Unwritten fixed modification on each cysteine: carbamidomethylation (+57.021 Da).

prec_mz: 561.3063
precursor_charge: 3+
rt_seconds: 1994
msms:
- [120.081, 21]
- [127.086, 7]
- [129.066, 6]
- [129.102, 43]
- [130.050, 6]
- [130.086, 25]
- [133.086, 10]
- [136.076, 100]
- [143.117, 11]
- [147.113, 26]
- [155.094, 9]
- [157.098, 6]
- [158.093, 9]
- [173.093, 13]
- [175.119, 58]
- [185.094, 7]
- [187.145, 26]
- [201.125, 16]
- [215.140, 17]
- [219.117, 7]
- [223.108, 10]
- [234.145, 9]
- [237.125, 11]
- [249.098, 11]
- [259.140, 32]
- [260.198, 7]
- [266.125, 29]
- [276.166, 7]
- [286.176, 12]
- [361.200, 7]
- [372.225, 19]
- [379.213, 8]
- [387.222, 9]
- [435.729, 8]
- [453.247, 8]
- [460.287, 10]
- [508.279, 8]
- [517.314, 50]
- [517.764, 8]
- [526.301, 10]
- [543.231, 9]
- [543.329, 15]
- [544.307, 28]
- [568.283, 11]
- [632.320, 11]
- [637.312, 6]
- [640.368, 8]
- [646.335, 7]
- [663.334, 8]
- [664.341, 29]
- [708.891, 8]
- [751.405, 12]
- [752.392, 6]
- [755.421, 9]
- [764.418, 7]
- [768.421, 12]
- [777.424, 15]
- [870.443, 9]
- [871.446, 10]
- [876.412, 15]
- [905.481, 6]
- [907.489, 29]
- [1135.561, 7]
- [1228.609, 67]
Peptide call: HQLLGDLHQEGPPLK (0.99)
Precursor error: +1.4 ppm
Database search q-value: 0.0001
Taxon: Homo sapiens
Fragment assignments: y(1) 147.113, y(2) 260.198, y(6) 640.368, y(7) 768.421, y(8) 905.481, y(8)++ 453.247, y(13)++ 708.891, b(2) 266.125, b(3) 379.213, b(6) 664.341, b(7) 777.424, b(11) 1228.609, b(12)++ 663.334, y(1)-H2O 129.102, y(1)-NH3 130.086, y(7)-NH3 751.405, y(14)-NH3++ 764.418, b(2)-NH3 249.098, b(3)-H2O 361.200, b(6)-H2O 646.335

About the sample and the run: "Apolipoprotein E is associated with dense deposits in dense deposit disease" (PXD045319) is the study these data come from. Origin (species): Homo sapiens. The sample: material: laser-microdissected glomeruli (FFPE kidney biopsy). Digestion: trypsin.